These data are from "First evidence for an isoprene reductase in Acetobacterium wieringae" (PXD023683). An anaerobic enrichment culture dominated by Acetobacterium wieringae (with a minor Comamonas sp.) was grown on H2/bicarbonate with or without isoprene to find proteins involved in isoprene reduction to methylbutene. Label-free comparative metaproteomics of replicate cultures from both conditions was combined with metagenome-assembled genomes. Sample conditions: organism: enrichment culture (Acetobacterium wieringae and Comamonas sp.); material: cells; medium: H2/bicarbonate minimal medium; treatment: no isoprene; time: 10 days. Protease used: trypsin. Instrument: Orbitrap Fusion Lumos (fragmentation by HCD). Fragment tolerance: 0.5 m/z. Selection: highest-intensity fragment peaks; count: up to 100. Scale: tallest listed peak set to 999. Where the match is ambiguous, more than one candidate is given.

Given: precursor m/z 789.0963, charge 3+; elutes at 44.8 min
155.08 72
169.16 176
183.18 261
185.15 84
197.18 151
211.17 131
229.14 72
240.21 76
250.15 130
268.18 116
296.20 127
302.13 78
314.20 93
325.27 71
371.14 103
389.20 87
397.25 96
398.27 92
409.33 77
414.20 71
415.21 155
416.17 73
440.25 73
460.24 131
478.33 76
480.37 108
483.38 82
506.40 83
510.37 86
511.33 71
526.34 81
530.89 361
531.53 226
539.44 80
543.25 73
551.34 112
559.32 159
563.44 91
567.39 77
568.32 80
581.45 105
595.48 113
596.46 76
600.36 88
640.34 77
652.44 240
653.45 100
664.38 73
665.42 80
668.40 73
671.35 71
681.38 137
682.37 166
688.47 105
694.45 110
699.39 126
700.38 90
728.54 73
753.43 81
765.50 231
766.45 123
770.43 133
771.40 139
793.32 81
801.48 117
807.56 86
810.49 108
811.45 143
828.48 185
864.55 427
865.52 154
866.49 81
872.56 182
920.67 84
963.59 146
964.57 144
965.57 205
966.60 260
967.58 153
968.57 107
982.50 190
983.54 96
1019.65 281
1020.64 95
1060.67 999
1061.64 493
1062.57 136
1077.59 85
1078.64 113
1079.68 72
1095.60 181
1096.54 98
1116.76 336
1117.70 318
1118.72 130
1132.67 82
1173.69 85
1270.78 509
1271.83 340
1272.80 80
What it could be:
  NAQTQGVEPGLPLPVVITAFADK | 99%
Modified residues: none
Monoisotopic mass: 2364.2689 Da
Mass error: -0.8 ppm
Precursor neutral mass: 2364.267 Da
Specificity: one end was not made by the enzyme
Labelled peaks:
480.37 → y4
551.34 → y5
652.44 → y6
765.50 → y7
864.55 → y8
963.59 → y9
1060.67 → y10
530.89 → y10(2+)
1173.69 → y11
1270.78 → y12
314.20 → b3
415.21 → b4
543.25 → b5
600.36 → b6
699.39 → b7
828.48 → b8
982.50 → b10
1095.60 → b11
169.16 → b2-NH3
296.20 → b3-H2O
397.25 → b4-H2O
681.38 → b7-H2O
682.37 → b7-NH3
811.45 → b8-NH3
1077.59 → b11-H2O
539.44 → b11-H2O(2+)
671.35 → a7
766.45 → y7+i
865.52 → y8+i
983.54 → b10+i
1061.64 → y10+i
1096.54 → b11+i
1271.83 → y12+i